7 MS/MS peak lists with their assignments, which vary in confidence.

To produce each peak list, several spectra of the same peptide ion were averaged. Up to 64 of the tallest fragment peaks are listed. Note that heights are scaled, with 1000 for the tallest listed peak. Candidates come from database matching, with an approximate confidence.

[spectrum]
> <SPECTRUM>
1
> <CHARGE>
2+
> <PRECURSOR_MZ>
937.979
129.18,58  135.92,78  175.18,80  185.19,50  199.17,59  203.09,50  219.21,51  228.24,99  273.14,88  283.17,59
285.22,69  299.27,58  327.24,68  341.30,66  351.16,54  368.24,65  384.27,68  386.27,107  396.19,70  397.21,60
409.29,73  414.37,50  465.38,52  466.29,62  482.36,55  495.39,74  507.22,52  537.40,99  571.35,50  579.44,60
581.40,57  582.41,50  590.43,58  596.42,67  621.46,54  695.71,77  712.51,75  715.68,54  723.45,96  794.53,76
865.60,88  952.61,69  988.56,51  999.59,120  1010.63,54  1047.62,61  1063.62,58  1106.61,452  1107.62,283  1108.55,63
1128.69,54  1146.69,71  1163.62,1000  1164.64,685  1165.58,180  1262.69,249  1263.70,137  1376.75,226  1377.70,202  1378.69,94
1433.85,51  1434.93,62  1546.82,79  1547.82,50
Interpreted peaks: y1 = 175.18, y3 = 409.29, y4 = 537.40, y5 = 723.45, y6 = 794.53, y7 = 865.60, y8 = 952.61, y10 = 1106.61, y11 = 1163.62, y12 = 1262.69, y13 = 1376.75, y15 = 1546.82, b4 = 386.27, b7 = 712.51, b11 = 1010.63, y11-NH3 = 1146.69, b4-H2O = 368.24, b5-NH3 = 482.36, b6-NH3 = 596.42, b12-H2O = 1063.62, y10 13C = 1107.62, y11 13C = 1164.64, y12 13C = 1263.70, y13 13C = 1377.70, y15 13C = 1547.82
ID: LSQGLNVGPGSAAWQSFR
Certainty: 99%
Cleavages seen: 13 of 17

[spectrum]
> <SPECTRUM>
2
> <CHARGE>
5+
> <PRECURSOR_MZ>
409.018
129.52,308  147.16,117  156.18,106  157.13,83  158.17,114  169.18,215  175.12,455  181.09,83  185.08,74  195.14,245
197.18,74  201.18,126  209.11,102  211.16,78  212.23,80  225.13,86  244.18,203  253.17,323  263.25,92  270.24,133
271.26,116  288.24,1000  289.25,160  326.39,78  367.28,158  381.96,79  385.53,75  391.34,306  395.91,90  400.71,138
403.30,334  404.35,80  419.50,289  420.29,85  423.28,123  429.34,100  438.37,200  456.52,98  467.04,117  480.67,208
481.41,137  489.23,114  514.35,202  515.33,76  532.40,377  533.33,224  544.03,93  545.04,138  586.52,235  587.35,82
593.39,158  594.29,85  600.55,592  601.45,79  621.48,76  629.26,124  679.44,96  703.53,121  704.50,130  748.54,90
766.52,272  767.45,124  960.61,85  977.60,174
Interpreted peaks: y1 = 175.12, y2 = 288.24, y3 = 403.30, b2 = 270.24, b5 = 679.44, b6 = 766.52, b8 = 960.61, b9++ = 545.04, b10++ = 593.39, y1-NH3 = 158.17, b4-H2O or y4-H2O = 514.35, b4 or y4 = 532.40, y3 13C = 404.35, b6 13C = 767.45
ID: LRFDFSHGKPVQPEDLR
Certainty: 99%
Cleavages seen: 9 of 16

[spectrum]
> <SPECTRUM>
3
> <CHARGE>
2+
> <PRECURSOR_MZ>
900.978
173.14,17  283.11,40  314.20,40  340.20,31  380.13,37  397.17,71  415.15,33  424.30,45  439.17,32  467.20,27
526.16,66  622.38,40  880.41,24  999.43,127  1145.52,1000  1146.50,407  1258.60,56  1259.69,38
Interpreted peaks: y8 = 880.41, y11 = 1145.52, y12 = 1258.60, y9-H2O++ = 467.20, b5-H2O = 424.30, b6-NH3 = 526.16, y11 13C = 1146.50, y12 13C = 1259.69
ID: QGGQATIPPAASSEFIVK
Certainty: 60%

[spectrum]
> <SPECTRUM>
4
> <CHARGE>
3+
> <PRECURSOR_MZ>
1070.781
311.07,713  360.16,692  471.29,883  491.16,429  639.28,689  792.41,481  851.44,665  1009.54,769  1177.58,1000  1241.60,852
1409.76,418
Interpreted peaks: y4 = 491.16, y13 = 1241.60, y15 = 1409.76, b2 = 311.07, b9++ = 471.29, b8-H2O = 792.41
ID: M[Oxidation]YQGAGADMGGAGGMDEDAPAGSGGPGPKIEEVD
Certainty: 25%
Other possibilities: MYQGAGADMGGAGGM[Oxidation]DEDAPAGSGGPGPKIEEVD [20%]; MYQGAGADM[Oxidation]GGAGGMDEDAPAGSGGPGPKIEEVD [20%]

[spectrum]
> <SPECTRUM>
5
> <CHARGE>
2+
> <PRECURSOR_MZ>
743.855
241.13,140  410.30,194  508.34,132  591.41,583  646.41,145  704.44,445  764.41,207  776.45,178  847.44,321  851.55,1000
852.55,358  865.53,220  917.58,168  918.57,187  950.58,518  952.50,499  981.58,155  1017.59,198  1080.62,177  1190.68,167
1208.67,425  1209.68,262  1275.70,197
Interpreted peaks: y5 = 591.41, y6 = 704.44, y7 = 851.55, y8 = 950.58, y10 = 1208.67, y4-H2O = 410.30, y10-H2O = 1190.68, y7 13C = 852.55, y10 13C = 1209.68
ID: MFEEVFIYHGSK
Certainty: 90%
Cleavages seen: 5 of 11

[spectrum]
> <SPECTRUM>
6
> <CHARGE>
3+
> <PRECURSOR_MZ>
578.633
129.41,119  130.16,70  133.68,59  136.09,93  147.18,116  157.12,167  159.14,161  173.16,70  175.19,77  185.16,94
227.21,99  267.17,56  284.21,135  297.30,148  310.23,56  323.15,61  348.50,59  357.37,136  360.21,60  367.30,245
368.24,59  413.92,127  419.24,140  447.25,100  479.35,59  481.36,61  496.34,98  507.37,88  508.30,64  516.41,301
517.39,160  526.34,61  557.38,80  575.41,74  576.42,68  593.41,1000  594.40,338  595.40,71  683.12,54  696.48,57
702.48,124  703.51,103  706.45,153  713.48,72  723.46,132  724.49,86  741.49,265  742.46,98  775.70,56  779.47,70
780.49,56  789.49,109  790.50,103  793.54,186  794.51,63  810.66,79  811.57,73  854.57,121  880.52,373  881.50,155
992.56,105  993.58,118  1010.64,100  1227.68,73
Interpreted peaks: y1 = 147.18, y2 = 310.23, y3 = 367.30, y4 = 496.34, y5 = 593.41, y5++ = 297.30, y6 = 706.45, y7 = 793.54, y8 = 880.52, y9 = 993.58, y11 = 1227.68, y12++ = 683.12, y14++ = 775.70, b2 = 185.16, b5 = 507.37, b7 = 741.49, b8 = 854.57, y5-H2O = 575.41, b7-H2O = 723.46, b10-H2O = 1010.64, Y immonium = 136.09, y3 13C = 368.24, b7 13C = 742.46, y8 13C = 881.50
ID: LANAHSFISSLPEGYK
Certainty: 99%
Cleavages seen: 12 of 15

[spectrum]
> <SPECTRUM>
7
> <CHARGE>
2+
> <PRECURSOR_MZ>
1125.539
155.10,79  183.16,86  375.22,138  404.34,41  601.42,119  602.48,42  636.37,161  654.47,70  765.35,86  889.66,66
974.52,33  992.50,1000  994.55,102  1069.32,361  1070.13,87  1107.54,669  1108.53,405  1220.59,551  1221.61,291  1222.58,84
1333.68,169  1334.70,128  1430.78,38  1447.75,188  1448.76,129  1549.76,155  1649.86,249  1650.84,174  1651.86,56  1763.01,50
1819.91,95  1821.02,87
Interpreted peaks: y5 = 636.37, y6 = 765.35, y9 = 992.50, y10 = 1107.54, y11 = 1220.59, y12 = 1333.68, y13 = 1447.75, y15 = 1649.86, y16 = 1763.01, y17 = 1819.91, y20++ = 1069.32, b6 = 601.42, y9-H2O = 974.52, y13-NH3 = 1430.78, a2 = 183.16, a9 = 889.66, b6 13C = 602.48, y10 13C = 1108.53, y11 13C = 1221.61, y12 13C = 1334.70, y13 13C = 1448.76, y15 13C = 1650.84, y17 13C = 1821.02
ID: LPGYGLTTNIIN[Deamidated]GGLEC[Carbamidomethyl]GEDR
Certainty: 99%
Cleavages seen: 11 of 20

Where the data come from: Taxonomy: Zea mays. Method used for fragmentation: HCD. Fragment m/z values are accurate only to about 0.5.